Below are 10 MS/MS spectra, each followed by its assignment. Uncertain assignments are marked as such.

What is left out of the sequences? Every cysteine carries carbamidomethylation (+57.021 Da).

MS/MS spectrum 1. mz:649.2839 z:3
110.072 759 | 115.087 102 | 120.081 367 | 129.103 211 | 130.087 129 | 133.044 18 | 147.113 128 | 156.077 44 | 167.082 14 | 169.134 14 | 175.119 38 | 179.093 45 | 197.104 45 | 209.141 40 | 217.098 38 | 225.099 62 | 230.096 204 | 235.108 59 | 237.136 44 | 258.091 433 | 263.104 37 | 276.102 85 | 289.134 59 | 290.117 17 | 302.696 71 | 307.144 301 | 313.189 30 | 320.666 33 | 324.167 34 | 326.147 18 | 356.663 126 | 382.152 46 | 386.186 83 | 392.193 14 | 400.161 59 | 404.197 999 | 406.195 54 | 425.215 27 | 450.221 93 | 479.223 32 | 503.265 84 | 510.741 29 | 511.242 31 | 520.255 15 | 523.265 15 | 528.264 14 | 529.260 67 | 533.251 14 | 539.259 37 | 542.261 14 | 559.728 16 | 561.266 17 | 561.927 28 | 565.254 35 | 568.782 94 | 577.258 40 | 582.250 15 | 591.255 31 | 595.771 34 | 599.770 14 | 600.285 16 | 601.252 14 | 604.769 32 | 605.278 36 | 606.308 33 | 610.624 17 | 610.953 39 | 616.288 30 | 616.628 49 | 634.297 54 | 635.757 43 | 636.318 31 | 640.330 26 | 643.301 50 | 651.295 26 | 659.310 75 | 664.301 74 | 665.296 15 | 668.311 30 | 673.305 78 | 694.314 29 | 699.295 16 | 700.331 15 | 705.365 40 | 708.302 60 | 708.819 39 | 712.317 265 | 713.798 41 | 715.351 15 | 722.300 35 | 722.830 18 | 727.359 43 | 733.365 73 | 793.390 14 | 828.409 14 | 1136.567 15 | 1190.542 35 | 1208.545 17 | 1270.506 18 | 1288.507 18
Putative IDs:
1. FDHSRS(+79.97)PPNTSHVPCK | 0.98
Modified residues: phosphorylation on S6 | Stretches of unproven order: F1-D2, S4-R5, P8-N9
Identified fragments:
  110.072 imm. H
  120.081 imm. F
  129.103 y1-18
  130.087 y1-17
  133.044 imm. C(cam)
  147.113 y1
  197.104 internal HS-28
  209.141 internal HV-28
  225.099 internal HS
  230.096 internal PC-28
  235.108 a2
  237.136 internal HV
  258.091 internal PC
  263.104 b2
  289.134 y2-18
  290.117 y2-17
  307.144 y2
  320.666 y5^2+
  324.167 internal SHV
  326.147 internal TSH
  356.663 b6-98^2+
  382.152 b3-18
  386.186 y3-18
  400.161 b3
  404.197 y3
  406.195 y7-17^2+
  425.215 internal TSHV
  503.265 y4
  510.741 b9-98^2+
  511.242 y9-18^2+
  520.255 y9^2+
  559.728 b9^2+
  561.266 b10-98^2+
  568.782 y10^2+
  601.252 b10-18^2+
  604.769 b11-98^2+
  616.628 precursor-98^3+
  634.297 internal PPNTSH
  640.330 y5
  643.301 b5
  673.305 b12-98^2+
  712.317 b6-98
  722.300 b12^2+
  722.830 b13-98^2+
  727.359 y6
  793.390 y14-98^2+
  828.409 y7
  1136.567 y10
  1208.545 b11-98
  1288.507 b11-18

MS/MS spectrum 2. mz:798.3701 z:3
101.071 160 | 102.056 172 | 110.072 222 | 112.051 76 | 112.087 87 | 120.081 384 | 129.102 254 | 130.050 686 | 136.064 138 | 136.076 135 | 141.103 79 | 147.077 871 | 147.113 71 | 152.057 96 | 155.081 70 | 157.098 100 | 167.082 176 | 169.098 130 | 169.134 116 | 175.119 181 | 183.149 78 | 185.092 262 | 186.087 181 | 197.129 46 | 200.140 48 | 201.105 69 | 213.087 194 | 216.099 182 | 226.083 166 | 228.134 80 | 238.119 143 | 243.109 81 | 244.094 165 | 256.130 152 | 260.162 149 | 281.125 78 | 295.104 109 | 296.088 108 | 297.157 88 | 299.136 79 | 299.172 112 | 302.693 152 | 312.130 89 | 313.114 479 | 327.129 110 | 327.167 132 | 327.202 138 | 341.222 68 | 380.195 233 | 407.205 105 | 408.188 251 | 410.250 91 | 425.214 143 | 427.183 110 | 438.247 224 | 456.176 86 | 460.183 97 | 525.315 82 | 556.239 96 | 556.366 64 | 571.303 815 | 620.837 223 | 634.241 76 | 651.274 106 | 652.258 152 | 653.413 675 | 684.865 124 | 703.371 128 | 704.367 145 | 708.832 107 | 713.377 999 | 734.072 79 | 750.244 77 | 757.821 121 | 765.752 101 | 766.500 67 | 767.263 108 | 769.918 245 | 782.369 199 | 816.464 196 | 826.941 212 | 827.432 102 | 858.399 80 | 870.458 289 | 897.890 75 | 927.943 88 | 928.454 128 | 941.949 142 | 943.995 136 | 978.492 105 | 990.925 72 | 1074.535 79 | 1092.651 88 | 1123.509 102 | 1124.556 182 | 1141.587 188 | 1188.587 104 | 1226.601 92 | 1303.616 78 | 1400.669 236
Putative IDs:
1. QNS(+79.97)IEDLIPDNEELREGTIQ | 0.99
Modified residues: phosphorylation on S3 | Stretches of unproven order: Q1-N2, S3-D6, R15-T18
Identified fragments:
  101.071 a1
  102.056 imm. E
  112.087 imm. R-17
  130.050 y1-17
  147.077 y1
  226.083 b2-17
  243.109 b2
  260.162 y2
  312.130 b3-98
  327.129 internal PDN
  425.214 b4-98
  456.176 internal PDNE
  703.371 y6
  750.244 b6-17
  767.263 b6
  782.369 b7-98
  816.464 y7
  1074.535 y9
  1188.587 y10
  1303.616 y11
  1400.669 y12

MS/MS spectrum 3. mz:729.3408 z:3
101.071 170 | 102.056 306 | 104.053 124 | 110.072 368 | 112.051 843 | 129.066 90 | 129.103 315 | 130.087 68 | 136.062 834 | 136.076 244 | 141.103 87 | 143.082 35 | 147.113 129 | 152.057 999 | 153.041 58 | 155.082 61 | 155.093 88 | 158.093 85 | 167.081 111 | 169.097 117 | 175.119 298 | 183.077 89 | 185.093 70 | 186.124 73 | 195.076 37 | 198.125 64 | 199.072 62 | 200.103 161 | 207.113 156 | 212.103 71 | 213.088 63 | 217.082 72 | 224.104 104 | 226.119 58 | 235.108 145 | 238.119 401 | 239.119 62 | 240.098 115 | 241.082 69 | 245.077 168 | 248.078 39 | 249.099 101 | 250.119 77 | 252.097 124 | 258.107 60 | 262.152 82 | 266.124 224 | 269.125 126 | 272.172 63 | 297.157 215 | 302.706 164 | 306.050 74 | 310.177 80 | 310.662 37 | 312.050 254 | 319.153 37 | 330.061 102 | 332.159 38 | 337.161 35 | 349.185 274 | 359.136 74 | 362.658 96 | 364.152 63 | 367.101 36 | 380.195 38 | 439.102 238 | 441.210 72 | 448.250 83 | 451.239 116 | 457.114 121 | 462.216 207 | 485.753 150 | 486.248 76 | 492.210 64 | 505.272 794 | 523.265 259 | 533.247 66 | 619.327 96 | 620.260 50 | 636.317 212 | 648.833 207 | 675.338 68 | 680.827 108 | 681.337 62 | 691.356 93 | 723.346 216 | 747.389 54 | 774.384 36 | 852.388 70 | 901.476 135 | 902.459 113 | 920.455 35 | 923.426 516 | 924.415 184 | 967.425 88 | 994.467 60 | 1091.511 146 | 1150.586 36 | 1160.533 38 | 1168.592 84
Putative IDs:
1. HQASVPAQTPTS(+79.97)PGQAMNRK | 0.90
2. HQASVPAQT(+79.97)PTSPGQAMNRK | 0.05
Positional isomers that this scan does not fully resolve.
Modified residues: phosphorylation on S12 | Stretches of unproven order: H1-Q2, S4-V5, Q8-T9, P10-S12, P13-G14, A16-R19
Identified fragments (top candidate):
  101.071 imm. Q
  104.053 imm. M
  110.072 imm. H
  129.103 y1-18
  130.087 y1-17
  147.113 y1
  249.099 b2-17
  266.124 b2
  310.177 y5^2+
  310.662 b6^2+
  319.153 b3-18
  337.161 b3
  451.239 y8^2+
  485.753 y9-98^2+
  523.265 b5
  619.327 y5
  691.356 b7
  723.346 precursor-18^3+
  747.389 y6
  901.476 y8
  902.459 b9-18
  920.455 b9
  1168.592 y11-98

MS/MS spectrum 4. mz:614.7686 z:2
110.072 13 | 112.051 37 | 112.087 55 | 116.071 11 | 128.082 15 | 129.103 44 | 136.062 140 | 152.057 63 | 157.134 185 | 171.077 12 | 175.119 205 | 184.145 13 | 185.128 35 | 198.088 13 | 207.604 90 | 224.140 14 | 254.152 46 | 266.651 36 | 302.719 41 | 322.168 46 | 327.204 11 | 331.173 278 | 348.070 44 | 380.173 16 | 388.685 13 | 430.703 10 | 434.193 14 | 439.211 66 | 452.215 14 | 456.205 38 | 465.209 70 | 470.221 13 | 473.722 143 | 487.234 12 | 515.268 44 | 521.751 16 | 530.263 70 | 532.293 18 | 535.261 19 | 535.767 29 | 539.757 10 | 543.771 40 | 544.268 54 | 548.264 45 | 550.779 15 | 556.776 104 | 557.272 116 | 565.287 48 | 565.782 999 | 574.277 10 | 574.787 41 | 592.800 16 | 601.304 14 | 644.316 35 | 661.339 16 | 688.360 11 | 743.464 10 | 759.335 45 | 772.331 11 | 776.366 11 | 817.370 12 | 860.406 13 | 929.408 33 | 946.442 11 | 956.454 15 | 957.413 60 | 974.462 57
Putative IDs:
1. AIS(+79.97)TDESNRR | 0.98
Modified residues: phosphorylation on S3 | Stretches of unproven order: A1-I2, S7-R9
Identified fragments:
  112.087 imm. R-17
  157.134 a2
  175.119 y1
  185.128 b2
  254.152 b3-98
  322.168 y5-18^2+
  331.173 y5^2+
  380.173 y6-17^2+
  388.685 y6^2+
  439.211 y7^2+
  470.221 b5-98
  473.722 y8-98^2+
  515.268 y4-17
  530.263 y9-98^2+
  532.293 y4
  565.782 precursor-98^2+
  644.316 y5-17
  661.339 y5
  759.335 y6-17
  776.366 y6
  946.442 y8-98
  956.454 b9-98

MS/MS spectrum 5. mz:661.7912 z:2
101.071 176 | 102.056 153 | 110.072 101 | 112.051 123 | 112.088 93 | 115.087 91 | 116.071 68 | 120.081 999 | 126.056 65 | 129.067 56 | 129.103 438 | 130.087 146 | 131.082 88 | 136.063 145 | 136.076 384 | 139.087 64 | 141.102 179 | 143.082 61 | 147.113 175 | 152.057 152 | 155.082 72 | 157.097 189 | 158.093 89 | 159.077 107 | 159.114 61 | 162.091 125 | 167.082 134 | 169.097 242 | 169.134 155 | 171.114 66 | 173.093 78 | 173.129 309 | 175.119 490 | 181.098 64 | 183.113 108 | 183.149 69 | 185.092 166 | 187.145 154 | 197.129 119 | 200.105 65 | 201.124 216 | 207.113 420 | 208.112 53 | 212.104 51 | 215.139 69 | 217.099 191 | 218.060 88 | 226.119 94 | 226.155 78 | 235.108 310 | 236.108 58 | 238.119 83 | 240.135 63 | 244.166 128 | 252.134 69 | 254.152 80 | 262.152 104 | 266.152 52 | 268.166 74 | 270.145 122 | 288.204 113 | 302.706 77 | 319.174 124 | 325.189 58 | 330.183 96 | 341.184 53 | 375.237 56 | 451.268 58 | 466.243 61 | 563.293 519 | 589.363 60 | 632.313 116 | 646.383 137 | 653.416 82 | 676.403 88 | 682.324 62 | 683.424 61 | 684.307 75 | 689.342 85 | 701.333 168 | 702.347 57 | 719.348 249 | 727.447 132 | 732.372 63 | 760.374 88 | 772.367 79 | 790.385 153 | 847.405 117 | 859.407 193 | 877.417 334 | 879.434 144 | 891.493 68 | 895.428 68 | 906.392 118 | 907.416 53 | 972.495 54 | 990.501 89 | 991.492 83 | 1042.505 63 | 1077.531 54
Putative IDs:
1. FSLSASS(+79.97)PFGSR | 0.90
2. FSLSAS(+79.97)SPFGSR | 0.10
Positional isomers that this scan does not fully resolve.
Modified residues: phosphorylation on S7 | Stretches of unproven order: F1-S2, L3-S7
Identified fragments (top candidate):
  112.088 imm. R-17
  120.081 imm. F
  158.093 y1-17
  175.119 y1
  207.113 a2
  217.099 b2-18
  235.108 b2
  262.152 y2
  319.174 y3
  330.183 b3-18
  466.243 y4
  563.293 y5
  632.313 y6-98
  719.348 y7-98
  790.385 y8-98
  877.417 y9-98
  990.501 y10-98
  1077.531 y11-98

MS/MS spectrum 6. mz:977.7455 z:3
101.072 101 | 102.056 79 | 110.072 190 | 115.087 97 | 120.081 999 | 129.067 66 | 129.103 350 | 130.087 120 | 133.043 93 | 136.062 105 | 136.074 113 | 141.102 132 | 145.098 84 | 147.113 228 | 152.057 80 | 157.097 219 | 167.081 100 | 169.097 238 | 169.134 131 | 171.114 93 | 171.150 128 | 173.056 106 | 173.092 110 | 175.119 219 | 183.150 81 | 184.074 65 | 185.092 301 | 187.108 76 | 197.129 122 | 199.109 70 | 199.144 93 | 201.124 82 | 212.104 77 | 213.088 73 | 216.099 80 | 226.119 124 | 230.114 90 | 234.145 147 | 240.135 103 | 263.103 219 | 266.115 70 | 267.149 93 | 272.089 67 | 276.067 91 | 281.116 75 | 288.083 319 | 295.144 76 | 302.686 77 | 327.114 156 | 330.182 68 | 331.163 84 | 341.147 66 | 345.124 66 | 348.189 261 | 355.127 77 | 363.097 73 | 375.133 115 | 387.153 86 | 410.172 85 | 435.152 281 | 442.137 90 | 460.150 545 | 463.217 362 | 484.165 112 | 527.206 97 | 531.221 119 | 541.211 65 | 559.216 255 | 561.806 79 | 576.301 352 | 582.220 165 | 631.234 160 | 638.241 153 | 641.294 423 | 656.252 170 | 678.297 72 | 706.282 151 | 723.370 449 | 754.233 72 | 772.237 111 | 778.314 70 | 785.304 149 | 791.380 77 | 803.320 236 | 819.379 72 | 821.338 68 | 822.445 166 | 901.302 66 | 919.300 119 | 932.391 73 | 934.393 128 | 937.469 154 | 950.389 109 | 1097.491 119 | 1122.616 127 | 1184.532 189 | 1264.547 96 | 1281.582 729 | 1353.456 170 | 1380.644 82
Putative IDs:
1. TASS(+79.97)DTEFFDGDVVVPSCDVFLDNSK | 0.45
2. TAS(+79.97)SDTEFFDGDVVVPSCDVFLDNSK | 0.45
3. TASSDT(+79.97)EFFDGDVVVPSCDVFLDNSK | 0.05
Positional isomers that this scan does not fully resolve.
Identified fragments (top candidate):
  102.056 imm. E
  120.081 imm. F
  129.103 y1-18
  130.087 y1-17
  133.043 imm. C(cam)
  145.098 a2
  147.113 y1
  173.092 b2
  234.145 y2
  288.083 internal DGD
  327.114 internal PSC-18
  330.182 y3-18
  331.163 y3-17
  345.124 internal PSC
  348.189 y3
  363.097 internal SCD
  375.133 internal CDV
  387.153 internal DGDV
  410.172 internal FFD
  435.152 internal FDGD
  460.150 internal PSCD
  463.217 y4
  559.216 internal PSCDV
  576.301 y5
  641.294 y11^2+
  723.370 y6
  754.233 b7-18
  772.237 b7
  821.338 b8-98
  822.445 y7
  901.302 b8-18
  919.300 b8
  937.469 y8
  1097.491 y9
  1184.532 y10
  1264.547 y11-17
  1281.582 y11
  1353.456 b12
  1380.644 y12

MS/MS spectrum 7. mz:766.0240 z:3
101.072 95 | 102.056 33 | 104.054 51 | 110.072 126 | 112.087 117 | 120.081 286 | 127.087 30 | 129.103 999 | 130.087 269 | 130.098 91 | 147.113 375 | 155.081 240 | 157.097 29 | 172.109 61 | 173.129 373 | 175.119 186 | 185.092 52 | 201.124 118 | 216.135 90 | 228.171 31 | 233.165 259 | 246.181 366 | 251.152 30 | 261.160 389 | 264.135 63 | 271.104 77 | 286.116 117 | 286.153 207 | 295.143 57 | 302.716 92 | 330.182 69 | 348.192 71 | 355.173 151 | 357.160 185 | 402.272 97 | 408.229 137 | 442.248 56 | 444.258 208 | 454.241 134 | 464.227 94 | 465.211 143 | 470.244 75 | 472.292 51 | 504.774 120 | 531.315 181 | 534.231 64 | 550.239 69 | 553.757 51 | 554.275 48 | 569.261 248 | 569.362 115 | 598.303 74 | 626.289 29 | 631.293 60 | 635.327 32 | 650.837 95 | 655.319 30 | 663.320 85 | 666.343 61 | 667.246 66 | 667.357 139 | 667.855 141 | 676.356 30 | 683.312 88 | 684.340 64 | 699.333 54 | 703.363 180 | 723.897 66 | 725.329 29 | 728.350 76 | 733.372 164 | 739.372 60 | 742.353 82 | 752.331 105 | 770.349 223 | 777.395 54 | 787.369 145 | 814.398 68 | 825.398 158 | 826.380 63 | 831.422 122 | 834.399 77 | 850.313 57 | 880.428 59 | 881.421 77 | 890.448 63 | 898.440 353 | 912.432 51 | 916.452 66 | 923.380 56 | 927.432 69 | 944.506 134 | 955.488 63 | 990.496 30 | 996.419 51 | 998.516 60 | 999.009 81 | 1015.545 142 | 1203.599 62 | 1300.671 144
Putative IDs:
1. RES(+79.97)VDGGSKPGMALQGDEGVVK | 0.99
Modified residues: phosphorylation on S3 | Stretches of unproven order: R1-E2, S3-D5, G6-K9, G11-M12, G16-D17
Identified fragments:
  101.072 imm. Q
  102.056 imm. E
  104.054 imm. M
  112.087 imm. R-17
  129.103 y1-18
  130.087 y1-17
  147.113 y1
  173.129 y3^2+
  228.171 y2-18
  246.181 y2
  286.153 b2
  355.173 b3-98
  357.160 internal PGMA
  402.272 y4
  454.241 b4-98
  470.244 internal PGMAL
  531.315 y5
  598.303 internal PGMALQ
  626.289 b6-98
  650.837 y13^2+
  667.246 b5
  683.312 b7-98
  684.340 b14-98^2+
  703.363 y7
  733.372 precursor-98^3+
  770.349 b8-98
  814.398 y8-17
  831.422 y8
  834.399 b17-98^2+
  850.313 b8-18
  898.440 b9-98
  927.432 b19-98^2+
  944.506 y9
  996.419 b9
  998.516 y10-17
  1015.545 y10
  1203.599 y12
  1300.671 y13

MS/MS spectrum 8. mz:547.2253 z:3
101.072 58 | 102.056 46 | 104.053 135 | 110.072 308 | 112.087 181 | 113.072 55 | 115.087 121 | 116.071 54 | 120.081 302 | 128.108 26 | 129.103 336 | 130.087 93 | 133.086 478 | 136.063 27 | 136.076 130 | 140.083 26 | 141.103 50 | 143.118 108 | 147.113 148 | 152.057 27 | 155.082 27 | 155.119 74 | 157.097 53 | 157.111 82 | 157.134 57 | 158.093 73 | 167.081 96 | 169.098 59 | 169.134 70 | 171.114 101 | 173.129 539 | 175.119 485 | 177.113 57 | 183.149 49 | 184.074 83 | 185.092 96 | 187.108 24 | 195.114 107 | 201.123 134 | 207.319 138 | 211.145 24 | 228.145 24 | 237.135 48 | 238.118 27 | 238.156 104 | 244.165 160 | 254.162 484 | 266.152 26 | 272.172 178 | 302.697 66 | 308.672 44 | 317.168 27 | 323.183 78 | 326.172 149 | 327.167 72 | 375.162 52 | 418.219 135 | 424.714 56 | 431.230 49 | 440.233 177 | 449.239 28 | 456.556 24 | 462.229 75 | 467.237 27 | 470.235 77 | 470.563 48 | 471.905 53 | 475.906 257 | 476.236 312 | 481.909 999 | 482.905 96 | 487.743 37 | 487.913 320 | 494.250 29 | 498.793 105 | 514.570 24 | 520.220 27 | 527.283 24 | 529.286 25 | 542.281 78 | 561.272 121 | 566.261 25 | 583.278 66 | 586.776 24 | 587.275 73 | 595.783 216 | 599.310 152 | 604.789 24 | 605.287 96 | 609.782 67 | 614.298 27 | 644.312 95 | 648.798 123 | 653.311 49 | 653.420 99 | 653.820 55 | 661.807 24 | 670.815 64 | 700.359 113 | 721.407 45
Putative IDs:
1. RPS(+79.97)FGS(+79.97)MTGMRPR | 0.98
Modified residues: phosphorylation on S3 and phosphorylation on S6 | Stretches of unproven order: R1-P2, S3-S6, M7-T8, G9-R11
Identified fragments:
  104.053 imm. M
  112.087 imm. R-17
  120.081 imm. F
  158.093 y1-17
  175.119 y1
  237.135 b2-17
  254.162 b2
  272.172 y2
  308.672 y5^2+
  323.183 b3-98
  424.714 y7^2+
  487.743 y9-98^2+
  514.570 precursor-98^3+
  542.281 y4-17
  561.272 y10-98^2+
  599.310 y5-17
  700.359 y6-17

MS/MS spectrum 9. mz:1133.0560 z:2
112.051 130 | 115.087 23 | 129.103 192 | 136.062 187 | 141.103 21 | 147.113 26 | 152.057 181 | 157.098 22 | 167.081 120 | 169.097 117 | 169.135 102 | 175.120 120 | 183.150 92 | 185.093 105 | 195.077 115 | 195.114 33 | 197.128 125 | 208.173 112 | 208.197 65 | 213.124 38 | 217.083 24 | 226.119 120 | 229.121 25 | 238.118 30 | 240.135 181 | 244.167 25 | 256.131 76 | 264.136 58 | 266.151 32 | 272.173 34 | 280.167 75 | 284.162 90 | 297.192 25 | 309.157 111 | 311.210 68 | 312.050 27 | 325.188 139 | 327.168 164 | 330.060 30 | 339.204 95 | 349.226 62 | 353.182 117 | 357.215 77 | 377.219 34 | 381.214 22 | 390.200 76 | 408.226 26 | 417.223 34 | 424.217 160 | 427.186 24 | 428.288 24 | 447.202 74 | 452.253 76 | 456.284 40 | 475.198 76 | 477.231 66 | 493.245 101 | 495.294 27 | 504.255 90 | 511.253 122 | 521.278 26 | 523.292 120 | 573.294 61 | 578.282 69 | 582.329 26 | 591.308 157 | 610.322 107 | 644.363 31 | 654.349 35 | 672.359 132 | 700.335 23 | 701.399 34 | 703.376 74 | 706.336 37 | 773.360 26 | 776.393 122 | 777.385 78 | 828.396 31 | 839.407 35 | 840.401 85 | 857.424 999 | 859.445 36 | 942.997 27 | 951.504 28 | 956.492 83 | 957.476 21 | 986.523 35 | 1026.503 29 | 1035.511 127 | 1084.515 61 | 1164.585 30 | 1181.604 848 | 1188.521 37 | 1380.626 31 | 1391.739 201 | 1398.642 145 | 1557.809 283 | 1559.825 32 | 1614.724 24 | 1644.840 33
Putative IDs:
1. VPSPAASPS(+79.97)PIPQVPQQSGGQR | 0.99
Modified residues: phosphorylation on S9 | Stretches of unproven order: V1-P2, P8-S9, P10-I11, P12-Q13, P15-Q17, G19-Q21
Identified fragments:
  141.103 internal PA-28
  157.098 internal PS-28
  167.081 internal PS-18
  169.097 internal PA
  169.135 a2
  175.120 y1
  185.093 internal PS
  197.128 b2
  226.119 internal PQ
  238.118 internal SPA-18
  240.135 internal PAA
  256.131 internal SPA
  266.151 b3-18
  284.162 b3
  325.188 internal PQV
  327.168 internal SPAA
  339.204 internal IPQ
  353.182 internal PSPA
  381.214 b4
  417.223 y4
  452.253 b5
  475.198 internal PS(+79.97)PI
  495.294 a6
  504.255 y5
  511.253 internal PSPAAS
  523.292 b6
  582.329 a7
  591.308 y11^2+
  610.322 b7
  776.393 b9-98
  828.396 y15^2+
  839.407 y8-18
  840.401 y8-17
  857.424 y8
  956.492 y9
  986.523 b11-98
  1084.515 b11
  1164.585 y11-17
  1181.604 y11
  1391.739 y13
  1557.809 y15-98
  1644.840 y16-98

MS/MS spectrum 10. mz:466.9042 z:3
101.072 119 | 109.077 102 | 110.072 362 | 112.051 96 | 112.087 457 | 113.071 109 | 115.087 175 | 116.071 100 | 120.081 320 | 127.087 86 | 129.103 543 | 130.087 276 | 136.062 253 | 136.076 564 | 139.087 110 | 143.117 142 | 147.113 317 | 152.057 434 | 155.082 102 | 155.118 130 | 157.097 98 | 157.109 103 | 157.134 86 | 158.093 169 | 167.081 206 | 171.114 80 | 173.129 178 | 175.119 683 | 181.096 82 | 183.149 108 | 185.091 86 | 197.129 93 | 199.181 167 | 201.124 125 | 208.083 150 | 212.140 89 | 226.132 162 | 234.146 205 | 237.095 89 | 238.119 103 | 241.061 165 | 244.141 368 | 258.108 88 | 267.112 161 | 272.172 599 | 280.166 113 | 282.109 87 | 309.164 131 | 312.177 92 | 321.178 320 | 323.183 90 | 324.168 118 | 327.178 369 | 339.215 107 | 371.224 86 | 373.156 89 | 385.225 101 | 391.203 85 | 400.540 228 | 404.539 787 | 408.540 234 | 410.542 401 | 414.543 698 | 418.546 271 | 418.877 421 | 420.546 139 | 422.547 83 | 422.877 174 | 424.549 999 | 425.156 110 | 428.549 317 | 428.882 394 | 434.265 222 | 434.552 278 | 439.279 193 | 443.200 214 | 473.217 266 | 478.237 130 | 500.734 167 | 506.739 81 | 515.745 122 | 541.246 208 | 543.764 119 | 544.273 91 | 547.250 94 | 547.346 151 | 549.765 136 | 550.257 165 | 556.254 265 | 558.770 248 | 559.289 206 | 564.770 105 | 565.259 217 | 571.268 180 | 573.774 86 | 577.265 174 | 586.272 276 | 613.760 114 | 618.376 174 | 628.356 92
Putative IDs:
1. RST(+79.97)PGTTALLSSK | 0.80
2. RS(+79.97)TPGTTALLSSK | 0.05
3. none of these | 0.15
Positional isomers that this scan does not fully resolve.
Identified fragments (top candidate):
  112.087 imm. R-17
  129.103 y1-18
  130.087 y1-17
  147.113 y1
  226.132 b2-18
  234.146 y2
  244.141 b2
  321.178 y3
  327.178 b3-98
  425.156 b3
  434.265 y4
  547.346 y5

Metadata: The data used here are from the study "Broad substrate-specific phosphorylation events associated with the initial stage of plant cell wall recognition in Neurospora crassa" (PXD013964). Sample: Neurospora crassa. Protease used: trypsin. Measurements were performed with Q Exactive as the instrument.